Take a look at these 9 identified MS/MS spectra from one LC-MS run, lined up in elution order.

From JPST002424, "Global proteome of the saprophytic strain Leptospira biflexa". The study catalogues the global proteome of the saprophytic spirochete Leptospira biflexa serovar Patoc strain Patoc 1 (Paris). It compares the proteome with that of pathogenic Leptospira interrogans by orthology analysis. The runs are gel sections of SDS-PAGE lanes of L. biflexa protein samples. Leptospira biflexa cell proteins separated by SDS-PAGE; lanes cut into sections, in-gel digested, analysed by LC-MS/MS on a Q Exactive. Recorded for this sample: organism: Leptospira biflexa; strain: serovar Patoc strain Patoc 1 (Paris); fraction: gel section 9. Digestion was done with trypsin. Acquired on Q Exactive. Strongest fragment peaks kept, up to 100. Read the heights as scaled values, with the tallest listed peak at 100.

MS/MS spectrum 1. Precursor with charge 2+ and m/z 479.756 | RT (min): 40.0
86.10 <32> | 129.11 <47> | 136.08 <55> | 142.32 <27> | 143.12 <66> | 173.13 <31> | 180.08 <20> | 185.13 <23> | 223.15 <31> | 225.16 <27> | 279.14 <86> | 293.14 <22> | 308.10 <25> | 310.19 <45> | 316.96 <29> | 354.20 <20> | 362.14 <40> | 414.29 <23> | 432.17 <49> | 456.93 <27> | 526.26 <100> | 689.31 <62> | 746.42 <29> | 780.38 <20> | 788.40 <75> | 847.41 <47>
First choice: GLVYESYK, 0.99
Labelled peaks: 526.26 y4, 788.40 y6, 143.12 a2, 689.31 y5, 136.08 imm Y, 129.11 y1-H2O, 310.19 y2

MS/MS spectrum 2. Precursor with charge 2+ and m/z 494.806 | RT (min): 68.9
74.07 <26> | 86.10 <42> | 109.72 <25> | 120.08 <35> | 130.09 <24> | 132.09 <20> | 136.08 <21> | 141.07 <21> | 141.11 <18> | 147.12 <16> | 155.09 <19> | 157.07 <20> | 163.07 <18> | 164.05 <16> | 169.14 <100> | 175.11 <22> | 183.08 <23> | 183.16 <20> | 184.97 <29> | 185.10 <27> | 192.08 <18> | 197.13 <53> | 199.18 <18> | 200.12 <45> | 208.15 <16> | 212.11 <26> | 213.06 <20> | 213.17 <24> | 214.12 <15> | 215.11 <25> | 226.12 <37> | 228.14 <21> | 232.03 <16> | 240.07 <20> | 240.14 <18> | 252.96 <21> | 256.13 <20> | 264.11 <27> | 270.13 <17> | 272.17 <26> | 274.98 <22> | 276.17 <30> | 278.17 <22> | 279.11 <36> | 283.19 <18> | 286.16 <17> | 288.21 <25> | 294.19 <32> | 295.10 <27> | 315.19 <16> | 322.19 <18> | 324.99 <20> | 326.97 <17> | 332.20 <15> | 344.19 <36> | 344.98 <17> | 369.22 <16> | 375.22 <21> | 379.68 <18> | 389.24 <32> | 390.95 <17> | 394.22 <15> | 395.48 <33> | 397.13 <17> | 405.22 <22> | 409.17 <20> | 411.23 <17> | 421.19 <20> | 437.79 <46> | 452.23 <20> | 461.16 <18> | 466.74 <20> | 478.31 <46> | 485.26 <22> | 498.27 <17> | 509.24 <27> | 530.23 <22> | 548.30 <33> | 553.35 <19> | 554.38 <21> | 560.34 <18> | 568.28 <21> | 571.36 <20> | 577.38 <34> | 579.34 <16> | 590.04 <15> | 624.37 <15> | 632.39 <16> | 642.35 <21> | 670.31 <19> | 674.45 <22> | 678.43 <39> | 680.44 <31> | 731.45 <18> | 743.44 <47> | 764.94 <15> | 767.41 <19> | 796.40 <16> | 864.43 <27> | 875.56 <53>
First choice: GGPVTVALFK, 0.90
Labelled peaks: 437.79 y8 2+, 478.31 y4, 86.10 imm L/I, 678.43 y6, 120.08 imm F, 577.38 y5, 294.19 y2, 212.11 b3, 130.09 y1-NH3, 147.12 y1, 394.22 b5-H2O

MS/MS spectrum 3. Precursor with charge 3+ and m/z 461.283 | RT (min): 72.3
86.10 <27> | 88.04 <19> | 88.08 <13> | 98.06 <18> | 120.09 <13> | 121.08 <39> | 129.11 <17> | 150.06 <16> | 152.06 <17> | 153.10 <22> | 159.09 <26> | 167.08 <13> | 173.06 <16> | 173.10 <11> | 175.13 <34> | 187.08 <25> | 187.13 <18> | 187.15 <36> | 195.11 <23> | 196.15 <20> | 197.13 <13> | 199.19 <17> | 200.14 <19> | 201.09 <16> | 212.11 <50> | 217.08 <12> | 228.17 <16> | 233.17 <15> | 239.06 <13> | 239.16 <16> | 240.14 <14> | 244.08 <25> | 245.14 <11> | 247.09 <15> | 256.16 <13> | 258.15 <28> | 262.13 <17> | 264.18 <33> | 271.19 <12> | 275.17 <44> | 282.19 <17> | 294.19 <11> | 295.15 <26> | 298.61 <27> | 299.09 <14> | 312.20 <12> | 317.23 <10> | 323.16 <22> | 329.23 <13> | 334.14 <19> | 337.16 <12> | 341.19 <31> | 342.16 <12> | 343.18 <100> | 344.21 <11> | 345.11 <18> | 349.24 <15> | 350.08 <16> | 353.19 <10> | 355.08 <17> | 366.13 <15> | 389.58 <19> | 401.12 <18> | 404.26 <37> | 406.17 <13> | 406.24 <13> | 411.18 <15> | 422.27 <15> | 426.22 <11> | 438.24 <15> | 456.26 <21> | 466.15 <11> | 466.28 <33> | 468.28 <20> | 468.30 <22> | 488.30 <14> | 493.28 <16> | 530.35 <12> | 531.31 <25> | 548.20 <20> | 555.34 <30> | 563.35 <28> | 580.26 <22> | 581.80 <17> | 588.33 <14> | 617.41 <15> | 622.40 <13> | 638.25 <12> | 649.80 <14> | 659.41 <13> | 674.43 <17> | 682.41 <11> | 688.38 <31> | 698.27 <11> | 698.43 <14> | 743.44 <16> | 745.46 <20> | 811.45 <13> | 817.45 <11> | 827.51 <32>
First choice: RADLVPNLVSAVK, 0.90
Labelled peaks: 343.18 b3, 404.26 y4, 827.51 y8, 555.34 b5, 86.10 imm L/I, 456.26 b4, 200.14 a2, 88.04 imm D, 129.11 y1-H2O, 228.17 y2-H2O, 438.24 b4-H2O, 317.23 y3

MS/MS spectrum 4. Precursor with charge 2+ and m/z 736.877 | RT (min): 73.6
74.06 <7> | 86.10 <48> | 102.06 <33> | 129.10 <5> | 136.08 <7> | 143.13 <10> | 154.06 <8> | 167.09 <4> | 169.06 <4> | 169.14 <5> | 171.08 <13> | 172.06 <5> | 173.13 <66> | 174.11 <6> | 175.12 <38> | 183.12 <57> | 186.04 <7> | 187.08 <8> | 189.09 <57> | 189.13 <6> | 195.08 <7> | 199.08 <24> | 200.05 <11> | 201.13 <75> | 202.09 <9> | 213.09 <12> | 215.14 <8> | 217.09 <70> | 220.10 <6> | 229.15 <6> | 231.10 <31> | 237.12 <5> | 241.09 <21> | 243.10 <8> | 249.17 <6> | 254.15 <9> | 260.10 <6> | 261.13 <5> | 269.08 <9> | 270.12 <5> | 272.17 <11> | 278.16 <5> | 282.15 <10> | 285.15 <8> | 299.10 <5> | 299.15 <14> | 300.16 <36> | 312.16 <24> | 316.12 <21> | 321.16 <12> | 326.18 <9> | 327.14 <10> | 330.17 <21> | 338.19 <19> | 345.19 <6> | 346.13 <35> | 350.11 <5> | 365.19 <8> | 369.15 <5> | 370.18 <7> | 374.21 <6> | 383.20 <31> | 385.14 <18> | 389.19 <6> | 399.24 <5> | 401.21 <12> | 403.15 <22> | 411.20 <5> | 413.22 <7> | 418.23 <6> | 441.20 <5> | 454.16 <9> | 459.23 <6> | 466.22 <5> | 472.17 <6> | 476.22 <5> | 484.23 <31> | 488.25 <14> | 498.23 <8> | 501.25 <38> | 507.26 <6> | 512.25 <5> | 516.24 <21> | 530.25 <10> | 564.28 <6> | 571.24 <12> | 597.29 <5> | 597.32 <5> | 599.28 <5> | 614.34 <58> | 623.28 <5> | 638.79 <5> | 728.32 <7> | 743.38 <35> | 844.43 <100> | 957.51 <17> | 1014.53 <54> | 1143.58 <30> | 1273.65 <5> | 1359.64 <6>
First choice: ISEEGLTEIYYR, 0.99
Labelled peaks: 844.43 y6, 201.13 b2, 217.09 int. SE, 173.13 a2, 614.34 y4, 189.09 int. SE-CO, 183.12 b2-H2O, 1014.53 y8, 86.10 imm L/I, 501.25 y3, 175.12 y1, 300.16 int. EGL, 743.38 y5, 346.13 int. SEE, 102.06 imm E, 231.10 int. TE, 484.23 y3-NH3, 1143.58 y9, 312.16 b3-H2O, 403.15 int. SEEG, 516.24 b5, 316.12 int. EEG, 330.17 b3, 338.19 y2, 957.51 y7, 488.25 a5, 299.15 int. YY-CO, 401.21 int. EGLT, 321.16 y2-NH3, 213.09 int. TE-H2O, 282.15 int. EGL-H2O, 327.14 int. YY, 215.14 int. LT, 498.23 b5-H2O, 136.08 imm Y, 74.06 imm T, 1359.64 y11, 459.23 b4, 597.32 y4-NH3, 441.20 b4-H2O

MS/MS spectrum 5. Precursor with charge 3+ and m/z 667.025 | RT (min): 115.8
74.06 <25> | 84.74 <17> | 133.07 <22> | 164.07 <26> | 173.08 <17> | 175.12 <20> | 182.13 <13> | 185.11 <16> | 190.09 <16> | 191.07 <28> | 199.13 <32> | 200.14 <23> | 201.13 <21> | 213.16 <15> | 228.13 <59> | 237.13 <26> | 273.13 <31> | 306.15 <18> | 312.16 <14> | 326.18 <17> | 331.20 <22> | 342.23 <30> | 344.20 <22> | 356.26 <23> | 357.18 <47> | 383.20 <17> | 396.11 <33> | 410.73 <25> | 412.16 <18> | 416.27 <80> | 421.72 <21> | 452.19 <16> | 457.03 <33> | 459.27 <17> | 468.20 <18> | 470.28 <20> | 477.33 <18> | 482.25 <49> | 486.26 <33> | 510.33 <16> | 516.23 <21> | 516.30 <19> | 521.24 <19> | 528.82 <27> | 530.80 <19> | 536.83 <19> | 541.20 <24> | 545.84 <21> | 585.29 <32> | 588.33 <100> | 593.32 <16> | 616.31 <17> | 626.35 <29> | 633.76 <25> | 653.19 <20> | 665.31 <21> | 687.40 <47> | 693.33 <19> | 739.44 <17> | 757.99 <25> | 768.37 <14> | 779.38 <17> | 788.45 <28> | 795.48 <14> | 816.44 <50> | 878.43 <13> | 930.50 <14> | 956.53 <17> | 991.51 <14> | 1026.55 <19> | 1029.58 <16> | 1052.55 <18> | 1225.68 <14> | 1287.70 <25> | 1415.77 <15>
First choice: DLQVEEVGTVLEVGDGIAR, 0.90
Labelled peaks: 588.33 y6, 416.27 y4, 816.44 y8, 357.18 b3, 687.40 y7, 585.29 b5, 342.23 y3-NH3, 344.20 y7 2+, 201.13 a2, 175.12 y1, 470.28 int. LQVE, 1052.55 b10-H2O

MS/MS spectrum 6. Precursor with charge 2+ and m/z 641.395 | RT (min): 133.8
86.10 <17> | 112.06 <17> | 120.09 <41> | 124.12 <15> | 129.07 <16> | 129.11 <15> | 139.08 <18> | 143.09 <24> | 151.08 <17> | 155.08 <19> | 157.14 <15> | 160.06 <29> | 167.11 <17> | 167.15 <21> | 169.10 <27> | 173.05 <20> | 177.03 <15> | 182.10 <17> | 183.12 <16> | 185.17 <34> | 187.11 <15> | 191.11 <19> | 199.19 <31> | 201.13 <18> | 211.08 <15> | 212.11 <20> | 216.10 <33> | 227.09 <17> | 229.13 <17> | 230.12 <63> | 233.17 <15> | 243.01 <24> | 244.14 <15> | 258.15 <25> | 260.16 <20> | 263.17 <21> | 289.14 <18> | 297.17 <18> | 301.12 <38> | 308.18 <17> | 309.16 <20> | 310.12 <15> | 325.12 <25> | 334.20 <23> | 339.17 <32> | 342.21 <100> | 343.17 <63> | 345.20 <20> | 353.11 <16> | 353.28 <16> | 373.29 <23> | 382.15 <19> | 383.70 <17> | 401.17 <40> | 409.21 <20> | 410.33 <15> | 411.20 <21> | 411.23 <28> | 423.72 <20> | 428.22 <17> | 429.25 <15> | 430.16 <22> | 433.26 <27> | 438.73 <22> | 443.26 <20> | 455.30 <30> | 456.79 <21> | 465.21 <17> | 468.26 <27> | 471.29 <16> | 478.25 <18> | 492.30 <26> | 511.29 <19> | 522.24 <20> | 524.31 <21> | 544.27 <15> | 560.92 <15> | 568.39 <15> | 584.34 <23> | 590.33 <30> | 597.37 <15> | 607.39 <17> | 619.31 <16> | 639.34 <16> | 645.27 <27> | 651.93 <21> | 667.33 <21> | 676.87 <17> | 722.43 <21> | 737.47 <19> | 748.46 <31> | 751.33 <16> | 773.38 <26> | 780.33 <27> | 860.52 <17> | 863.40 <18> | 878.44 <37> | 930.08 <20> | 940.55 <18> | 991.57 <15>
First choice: IIDIISVEPALV, 0.90
Labelled peaks: 342.21 b3, 199.19 a2, 455.30 b4, 940.55 y9, 568.39 b5

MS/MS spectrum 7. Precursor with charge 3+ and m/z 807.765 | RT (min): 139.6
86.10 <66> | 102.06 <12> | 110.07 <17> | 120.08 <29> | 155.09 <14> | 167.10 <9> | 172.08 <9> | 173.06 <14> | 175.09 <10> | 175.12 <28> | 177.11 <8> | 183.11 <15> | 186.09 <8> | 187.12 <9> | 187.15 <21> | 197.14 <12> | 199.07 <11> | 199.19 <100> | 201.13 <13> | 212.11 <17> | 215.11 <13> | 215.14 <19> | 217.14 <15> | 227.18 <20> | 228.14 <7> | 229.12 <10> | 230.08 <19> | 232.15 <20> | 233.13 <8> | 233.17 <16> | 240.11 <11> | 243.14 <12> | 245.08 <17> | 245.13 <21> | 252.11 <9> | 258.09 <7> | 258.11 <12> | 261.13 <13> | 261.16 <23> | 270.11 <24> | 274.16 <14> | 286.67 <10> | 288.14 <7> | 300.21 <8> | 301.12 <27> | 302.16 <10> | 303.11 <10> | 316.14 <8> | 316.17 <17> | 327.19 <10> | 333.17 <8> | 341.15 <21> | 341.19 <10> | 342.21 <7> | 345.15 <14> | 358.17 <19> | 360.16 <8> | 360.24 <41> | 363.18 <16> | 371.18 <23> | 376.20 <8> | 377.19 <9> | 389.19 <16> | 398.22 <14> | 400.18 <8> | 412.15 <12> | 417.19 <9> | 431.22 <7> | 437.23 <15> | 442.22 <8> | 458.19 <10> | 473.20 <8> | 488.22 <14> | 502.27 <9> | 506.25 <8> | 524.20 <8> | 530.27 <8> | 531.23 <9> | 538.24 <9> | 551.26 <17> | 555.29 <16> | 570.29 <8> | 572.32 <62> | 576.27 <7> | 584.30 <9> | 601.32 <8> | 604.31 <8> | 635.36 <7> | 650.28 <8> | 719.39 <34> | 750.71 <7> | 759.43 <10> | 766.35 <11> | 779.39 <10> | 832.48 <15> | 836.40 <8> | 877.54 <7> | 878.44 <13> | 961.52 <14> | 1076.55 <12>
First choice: IIDGPFANFTGLVDEIFPDKGR, 0.90
Labelled peaks: 199.19 a2, 86.10 a1, 572.32 y5, 360.24 y3, 719.39 y6, 120.08 imm F, 175.12 y1, 270.11 int. DGP, 232.15 y2, 227.18 b2, 358.17 int. DEI, 316.17 int. PFA, 555.29 y5-NH3, 832.48 y7, 961.52 y8, 1076.55 b10, 102.06 imm E, 286.67 y5 2+, 341.19 int. PDK, 302.16 int. GPF, 417.19 int. DGPF, 360.16 int. FPD, 530.27 y9-NH3 2+, 342.21 b3

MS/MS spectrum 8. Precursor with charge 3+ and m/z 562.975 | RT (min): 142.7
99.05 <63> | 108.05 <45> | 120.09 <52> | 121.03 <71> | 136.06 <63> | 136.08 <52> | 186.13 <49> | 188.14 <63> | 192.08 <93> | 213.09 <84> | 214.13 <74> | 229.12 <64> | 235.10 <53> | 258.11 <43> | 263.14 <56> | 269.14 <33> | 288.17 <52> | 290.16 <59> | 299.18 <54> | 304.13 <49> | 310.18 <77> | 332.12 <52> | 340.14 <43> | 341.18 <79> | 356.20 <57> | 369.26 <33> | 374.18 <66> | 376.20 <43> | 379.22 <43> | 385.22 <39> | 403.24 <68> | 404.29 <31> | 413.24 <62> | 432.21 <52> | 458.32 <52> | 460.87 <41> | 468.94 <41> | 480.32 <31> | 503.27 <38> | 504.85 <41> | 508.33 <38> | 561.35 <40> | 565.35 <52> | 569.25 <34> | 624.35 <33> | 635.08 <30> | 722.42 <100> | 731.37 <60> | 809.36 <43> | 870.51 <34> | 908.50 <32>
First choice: NVAAFLDSFVELAYK, 0.90
Labelled peaks: 722.42 y6, 310.18 y2, 214.13 b2, 731.37 b7, 356.20 b4, 186.13 a2, 503.27 b5

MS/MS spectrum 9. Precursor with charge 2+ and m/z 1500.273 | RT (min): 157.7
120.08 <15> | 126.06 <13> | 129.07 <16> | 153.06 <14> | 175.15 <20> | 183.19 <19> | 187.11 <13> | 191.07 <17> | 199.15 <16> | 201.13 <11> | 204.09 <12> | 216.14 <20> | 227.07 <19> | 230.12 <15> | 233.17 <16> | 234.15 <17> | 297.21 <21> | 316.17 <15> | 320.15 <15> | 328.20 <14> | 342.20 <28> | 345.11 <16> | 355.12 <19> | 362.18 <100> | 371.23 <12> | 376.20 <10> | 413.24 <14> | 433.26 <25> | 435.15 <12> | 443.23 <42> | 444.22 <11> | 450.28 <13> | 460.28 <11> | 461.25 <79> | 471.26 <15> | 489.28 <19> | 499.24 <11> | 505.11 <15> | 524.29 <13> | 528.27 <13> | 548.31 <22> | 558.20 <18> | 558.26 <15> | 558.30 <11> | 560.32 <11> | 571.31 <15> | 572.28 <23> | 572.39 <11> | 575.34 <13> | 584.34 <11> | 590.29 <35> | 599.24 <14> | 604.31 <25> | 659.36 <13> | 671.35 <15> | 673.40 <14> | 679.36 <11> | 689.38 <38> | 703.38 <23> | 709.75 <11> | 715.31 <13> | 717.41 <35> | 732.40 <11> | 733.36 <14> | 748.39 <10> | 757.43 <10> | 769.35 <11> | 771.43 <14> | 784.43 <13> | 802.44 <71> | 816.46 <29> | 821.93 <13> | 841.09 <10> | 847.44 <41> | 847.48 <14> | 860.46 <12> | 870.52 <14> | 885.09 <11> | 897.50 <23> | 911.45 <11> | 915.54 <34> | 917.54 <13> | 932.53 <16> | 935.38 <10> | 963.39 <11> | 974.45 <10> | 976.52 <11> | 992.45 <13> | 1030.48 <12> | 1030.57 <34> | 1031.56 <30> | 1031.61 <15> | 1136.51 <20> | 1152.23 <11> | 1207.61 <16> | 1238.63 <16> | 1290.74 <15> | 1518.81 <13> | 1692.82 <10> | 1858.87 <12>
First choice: VFDVVELLDLFEVFETEQEAVNSLSK, 0.90
Labelled peaks: 362.18 b3, 461.25 b4, 802.44 b7, 443.23 b4-H2O, 689.38 b6, 915.54 b8, 1030.57 b9, 1031.56 b9 isotope, 342.20 int. VEL, 433.26 a4, 897.50 b8-H2O, 548.31 y5, 216.14 y2-H2O, 489.28 int. LDLF, 234.15 y2, 471.26 int. ELLD, 671.35 b6-H2O, 120.08 imm F, 1290.74 b11, 847.48 y8, 1518.81 b13, 784.43 b7-H2O, 976.52 y17-H2O 2+, 560.32 b5, 1692.82 y15-NH3